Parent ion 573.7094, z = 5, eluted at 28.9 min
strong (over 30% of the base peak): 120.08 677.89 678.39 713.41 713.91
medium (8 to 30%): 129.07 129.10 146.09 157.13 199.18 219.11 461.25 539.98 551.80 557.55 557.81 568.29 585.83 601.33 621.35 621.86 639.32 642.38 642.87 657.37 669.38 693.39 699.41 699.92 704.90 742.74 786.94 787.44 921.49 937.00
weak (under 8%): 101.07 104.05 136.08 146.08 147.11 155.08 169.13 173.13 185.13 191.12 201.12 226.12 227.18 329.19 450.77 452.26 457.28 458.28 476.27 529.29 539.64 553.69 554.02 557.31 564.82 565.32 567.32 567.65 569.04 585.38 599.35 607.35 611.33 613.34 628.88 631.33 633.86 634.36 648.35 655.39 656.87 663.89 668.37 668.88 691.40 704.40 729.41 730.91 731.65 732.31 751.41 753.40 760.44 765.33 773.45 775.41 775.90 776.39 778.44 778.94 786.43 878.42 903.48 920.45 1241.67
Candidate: ARGPEGAPGAKPGDFAALVAEREELLSR (0.85)
Elemental formula: C124H202N38O40
Bond coverage: 8 of 27
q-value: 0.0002
Protein's organism: Acididesulfobacillus acetoxydans
Order not fixed by the main ion series: A1-G6, P8-K11, P12-D14, F15-A16, A20-R28
Peak identities: [(120.08, "Imm-F"), (226.12, "internal GAP"), (551.80, "y9++"), (568.29, "b6+"), (599.35, "y5-H2O+"), (601.33, "y10++"), (611.33, "a7+"), (631.33, "b14++"), (639.32, "b7+"), (693.39, "y12++"), (742.74, "y21+++"), (775.90, "b17++"), (937.00, "y17++")]

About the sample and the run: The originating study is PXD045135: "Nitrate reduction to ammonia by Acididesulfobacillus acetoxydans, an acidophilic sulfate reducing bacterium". The sample material stems from Acididesulfobacillus acetoxydans. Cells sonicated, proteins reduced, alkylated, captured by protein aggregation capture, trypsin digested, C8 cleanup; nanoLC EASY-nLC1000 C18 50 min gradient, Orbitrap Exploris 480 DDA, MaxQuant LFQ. Experimental condition: strain: DSM 29876; material: cells; medium: anoxic basal medium with glycerol and yeast extract; time: mid-exponential phase; treatment: sulfate as electron acceptor (20 mM sulfate). Protein digestion was performed with trypsin. The instrument was Orbitrap Exploris 480, and the fragmentation method was HCD.